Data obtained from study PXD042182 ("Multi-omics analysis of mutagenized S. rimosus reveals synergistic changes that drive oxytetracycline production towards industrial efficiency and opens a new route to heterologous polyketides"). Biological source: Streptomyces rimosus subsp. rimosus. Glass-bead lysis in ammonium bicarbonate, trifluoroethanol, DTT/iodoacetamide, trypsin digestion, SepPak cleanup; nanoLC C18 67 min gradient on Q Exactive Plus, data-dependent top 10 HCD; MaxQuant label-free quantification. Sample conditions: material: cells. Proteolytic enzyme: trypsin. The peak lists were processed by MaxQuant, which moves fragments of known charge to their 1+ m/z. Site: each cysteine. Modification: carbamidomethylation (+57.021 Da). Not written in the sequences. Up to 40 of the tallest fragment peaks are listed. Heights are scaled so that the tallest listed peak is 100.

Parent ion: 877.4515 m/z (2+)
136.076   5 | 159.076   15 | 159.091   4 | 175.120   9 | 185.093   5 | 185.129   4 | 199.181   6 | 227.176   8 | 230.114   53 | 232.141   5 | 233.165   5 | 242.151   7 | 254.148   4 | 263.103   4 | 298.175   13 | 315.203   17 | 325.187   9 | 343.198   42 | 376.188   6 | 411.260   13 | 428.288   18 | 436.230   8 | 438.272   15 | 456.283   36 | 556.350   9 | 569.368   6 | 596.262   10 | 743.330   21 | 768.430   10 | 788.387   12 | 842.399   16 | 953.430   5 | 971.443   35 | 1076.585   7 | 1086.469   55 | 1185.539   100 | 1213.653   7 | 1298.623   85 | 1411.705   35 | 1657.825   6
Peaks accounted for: {"b2": 159.076, "y1": 175.120, "AL internal": 185.129, "LL-CO internal": 199.181, "LL internal": 227.176, "b3": 230.114, "y2": 232.141, "GAL internal": 242.151, "a4": 315.203, "b4-H2O": 325.187, "b4": 343.198, "EVF internal": 376.188, "a5": 428.288, "y4": 436.230, "b5-H2O": 438.272, "b5": 456.283, "b6": 569.368, "y5": 596.262, "y6": 743.330, "y7": 842.399, "y8-H2O": 953.430, "y8": 971.443, "y9": 1086.469, "y10": 1185.539, "y11": 1298.623, "y12": 1411.705}
Proposed peptides:
1) TGALLIVDEVFCGFGR (99%)
Modified residues: only the fixed ones; Calculated monoisotopic mass: 1752.8869 Da; Precursor mass error: +0.9 ppm; Share of listed intensity explained: 86%; Backbone bonds with an ion: 13 of 15; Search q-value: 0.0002; Taxon: Streptomyces rimosus; Observed mass: 1752.888 Da; Order not fixed by the main ion series: T1-G2, G13-F14